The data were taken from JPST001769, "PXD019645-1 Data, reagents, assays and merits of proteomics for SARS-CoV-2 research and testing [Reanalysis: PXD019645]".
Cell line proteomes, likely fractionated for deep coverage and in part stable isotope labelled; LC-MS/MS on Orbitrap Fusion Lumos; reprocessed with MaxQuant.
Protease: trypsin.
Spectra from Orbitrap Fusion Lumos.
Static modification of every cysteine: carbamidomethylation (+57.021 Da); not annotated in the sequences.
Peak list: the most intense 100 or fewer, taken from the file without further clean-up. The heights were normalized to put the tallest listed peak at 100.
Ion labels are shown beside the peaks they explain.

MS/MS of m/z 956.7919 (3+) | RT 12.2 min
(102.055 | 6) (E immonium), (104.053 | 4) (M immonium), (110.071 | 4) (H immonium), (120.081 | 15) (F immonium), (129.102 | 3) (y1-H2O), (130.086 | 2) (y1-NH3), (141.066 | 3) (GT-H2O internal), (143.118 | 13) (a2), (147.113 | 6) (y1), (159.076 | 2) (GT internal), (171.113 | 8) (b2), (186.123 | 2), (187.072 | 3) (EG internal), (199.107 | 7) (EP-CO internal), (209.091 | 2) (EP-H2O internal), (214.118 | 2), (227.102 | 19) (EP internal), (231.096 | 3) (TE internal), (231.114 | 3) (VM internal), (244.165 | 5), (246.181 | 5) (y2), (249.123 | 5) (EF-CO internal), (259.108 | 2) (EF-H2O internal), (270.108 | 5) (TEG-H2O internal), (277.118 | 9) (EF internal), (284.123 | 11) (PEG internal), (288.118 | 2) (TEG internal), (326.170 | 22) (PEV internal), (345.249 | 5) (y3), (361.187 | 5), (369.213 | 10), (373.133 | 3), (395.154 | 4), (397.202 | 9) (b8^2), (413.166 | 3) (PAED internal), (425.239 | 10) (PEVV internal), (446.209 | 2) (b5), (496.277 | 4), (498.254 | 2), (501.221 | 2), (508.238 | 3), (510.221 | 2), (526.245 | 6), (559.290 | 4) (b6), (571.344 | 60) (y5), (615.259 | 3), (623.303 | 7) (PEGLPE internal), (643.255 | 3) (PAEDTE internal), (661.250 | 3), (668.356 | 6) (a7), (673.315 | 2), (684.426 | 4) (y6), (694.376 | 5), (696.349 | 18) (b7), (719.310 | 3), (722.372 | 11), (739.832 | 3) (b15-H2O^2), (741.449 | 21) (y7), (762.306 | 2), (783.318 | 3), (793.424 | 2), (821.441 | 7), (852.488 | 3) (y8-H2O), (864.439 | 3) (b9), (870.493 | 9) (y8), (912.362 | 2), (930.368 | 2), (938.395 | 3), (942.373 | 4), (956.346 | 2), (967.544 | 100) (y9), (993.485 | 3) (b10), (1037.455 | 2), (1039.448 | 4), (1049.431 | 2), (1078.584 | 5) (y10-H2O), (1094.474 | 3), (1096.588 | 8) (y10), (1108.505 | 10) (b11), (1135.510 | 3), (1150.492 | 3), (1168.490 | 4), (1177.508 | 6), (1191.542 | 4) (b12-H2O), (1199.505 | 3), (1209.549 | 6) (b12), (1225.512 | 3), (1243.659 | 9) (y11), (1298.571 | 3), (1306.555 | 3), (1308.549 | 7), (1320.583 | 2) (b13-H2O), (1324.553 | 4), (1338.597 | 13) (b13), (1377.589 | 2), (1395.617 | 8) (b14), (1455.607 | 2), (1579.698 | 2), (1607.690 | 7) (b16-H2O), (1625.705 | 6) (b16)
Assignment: AVMSGIHPAEDTEGTEFEPEGLPEVVK
ID confidence: firm
Mods: none | Explained intensity: 76% | Neutral mass: 2867.354 Da